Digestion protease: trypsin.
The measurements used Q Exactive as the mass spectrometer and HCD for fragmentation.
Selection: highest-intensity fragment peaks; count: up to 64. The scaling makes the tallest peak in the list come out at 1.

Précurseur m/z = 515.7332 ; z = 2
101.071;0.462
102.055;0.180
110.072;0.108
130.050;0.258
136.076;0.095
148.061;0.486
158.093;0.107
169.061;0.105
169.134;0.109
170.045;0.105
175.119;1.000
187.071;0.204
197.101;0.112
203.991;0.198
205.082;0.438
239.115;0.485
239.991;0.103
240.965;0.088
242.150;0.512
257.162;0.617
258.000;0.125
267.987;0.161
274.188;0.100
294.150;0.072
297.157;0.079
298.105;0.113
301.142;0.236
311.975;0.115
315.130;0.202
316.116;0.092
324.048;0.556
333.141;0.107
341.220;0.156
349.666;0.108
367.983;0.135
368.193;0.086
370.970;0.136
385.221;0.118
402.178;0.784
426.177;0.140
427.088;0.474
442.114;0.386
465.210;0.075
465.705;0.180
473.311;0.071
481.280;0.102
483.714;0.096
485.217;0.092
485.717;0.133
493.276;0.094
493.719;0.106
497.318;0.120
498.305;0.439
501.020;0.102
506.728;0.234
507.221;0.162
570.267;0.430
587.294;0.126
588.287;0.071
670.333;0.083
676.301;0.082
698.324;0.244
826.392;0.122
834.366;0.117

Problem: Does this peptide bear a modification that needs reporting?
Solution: None.

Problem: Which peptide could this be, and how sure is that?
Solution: THYPAQQGE 0.99

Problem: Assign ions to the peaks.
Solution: Imm-Q = 101.071 | Imm-E = 102.055 | Imm-H = 110.072 | y1-H2O = 130.050 | Imm-Y = 136.076 | y1 = 148.061 | y2-H2O = 187.071 | y2 = 205.082 | b2 = 239.115 | PAQ internal = 297.157 | y3-H2O = 315.130 | y3-NH3 = 316.116 | y3 = 333.141 | b6 2+ = 349.666 | b3 = 402.178 | y8 2+ = 465.210 | parent-H2O 2+ = 506.728 | parent-NH3 2+ = 507.221 | b5 = 570.267 | a6 = 670.333 | b6 = 698.324 | b7 = 826.392